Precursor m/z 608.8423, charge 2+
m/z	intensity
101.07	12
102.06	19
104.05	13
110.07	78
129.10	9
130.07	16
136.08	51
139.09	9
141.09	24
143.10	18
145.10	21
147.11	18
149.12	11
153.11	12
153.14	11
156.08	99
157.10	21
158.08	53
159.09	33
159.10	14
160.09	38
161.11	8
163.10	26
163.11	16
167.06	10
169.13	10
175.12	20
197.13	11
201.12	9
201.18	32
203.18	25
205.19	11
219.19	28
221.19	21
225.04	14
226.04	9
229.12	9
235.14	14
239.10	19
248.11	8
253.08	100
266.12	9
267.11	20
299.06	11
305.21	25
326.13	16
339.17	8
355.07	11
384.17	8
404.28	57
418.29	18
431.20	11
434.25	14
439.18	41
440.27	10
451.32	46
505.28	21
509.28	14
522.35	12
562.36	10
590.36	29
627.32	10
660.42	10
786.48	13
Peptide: [iTRAQ8plex]-VWPVFQH
Confidence in the match: moderate, 80%
Matched peaks: y1 = 156.08 | H immonium = 110.07 | b1 = 404.28 | W immonium = 159.09 | b2 = 590.36 | y2-NH3 = 267.11 | b4 = 786.48 | Q immonium = 101.07 | y3 = 431.20 | a2 = 562.36 | y5 = 627.32 | y2-H2O = 266.12

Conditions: The sample was prepared from Penaeus vannamei. Conditions of this sample: material: hepatopancreas; treatment: white spot syndrome virus infection; time: 12 h post infection. The enzyme used for digestion was trypsin. What were the spectra measured on? Q Exactive HF.